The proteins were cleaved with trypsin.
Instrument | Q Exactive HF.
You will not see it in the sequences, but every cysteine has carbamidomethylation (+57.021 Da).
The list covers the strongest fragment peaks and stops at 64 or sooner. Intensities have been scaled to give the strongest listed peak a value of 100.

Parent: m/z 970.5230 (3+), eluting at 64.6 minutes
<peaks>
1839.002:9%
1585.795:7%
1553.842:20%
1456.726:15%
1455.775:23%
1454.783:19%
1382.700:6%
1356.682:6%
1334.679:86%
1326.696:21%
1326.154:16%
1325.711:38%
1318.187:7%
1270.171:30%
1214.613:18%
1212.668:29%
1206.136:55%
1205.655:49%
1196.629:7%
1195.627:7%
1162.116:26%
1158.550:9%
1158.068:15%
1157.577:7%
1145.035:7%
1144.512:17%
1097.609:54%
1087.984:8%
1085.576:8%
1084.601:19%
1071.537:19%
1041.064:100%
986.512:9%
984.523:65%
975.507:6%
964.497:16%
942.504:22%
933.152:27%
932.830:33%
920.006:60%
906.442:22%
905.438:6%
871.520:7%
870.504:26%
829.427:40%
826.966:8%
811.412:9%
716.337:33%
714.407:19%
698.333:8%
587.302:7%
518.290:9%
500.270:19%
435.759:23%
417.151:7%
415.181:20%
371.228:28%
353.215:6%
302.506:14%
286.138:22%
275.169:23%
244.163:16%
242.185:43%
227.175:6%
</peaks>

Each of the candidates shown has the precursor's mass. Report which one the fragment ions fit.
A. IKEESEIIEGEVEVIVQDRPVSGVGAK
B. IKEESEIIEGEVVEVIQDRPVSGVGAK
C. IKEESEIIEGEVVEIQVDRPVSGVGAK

The answer is C, IKEESEIIEGEVVEIQVDRPVSGVGAK. Compare the matched b and y ions: 28 for A, 29 for B and 31 for C.

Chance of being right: 0.99
Labelled peaks: y(20)^2 = 1041.064, y(25)^2 = 1334.679, y(19)^2 = 984.523, y(18)^2 = 920.006, y(21)^2 = 1097.609, y(23)^2 = 1205.655, b(2) = 242.185, b(7) = 829.427, b(6) = 716.337, y(24)^2 = 1270.171, y(12) = 1212.668, b(3) = 371.228, y(9) = 870.504, y(22)^2 = 1162.116, y(3) = 275.169, y(9)^2 = 435.759, b(13) = 1455.775, GEV internal = 286.138, b(8) = 942.504, y(15) = 1553.842, EGEV internal = 415.181, y(11) = 1084.601, b(4) = 500.270, y(8) = 714.407, y(14) = 1454.783, b(9) = 1071.537, y(25)-17^2 = 1326.154, precursor-18^3 = 964.497, b(7)-18 = 811.412, y(6) = 518.290, y(18) = 1839.002, y(16)^2 = 826.966, b(6)-18 = 698.333, b(5) = 587.302, b(24)^2 = 1318.187, b(21)^2 = 1196.629, y(12)-17 = 1195.627, b(12) = 1356.682, y(19)-18^2 = 975.507, b(3)-18 = 353.215, II internal = 227.175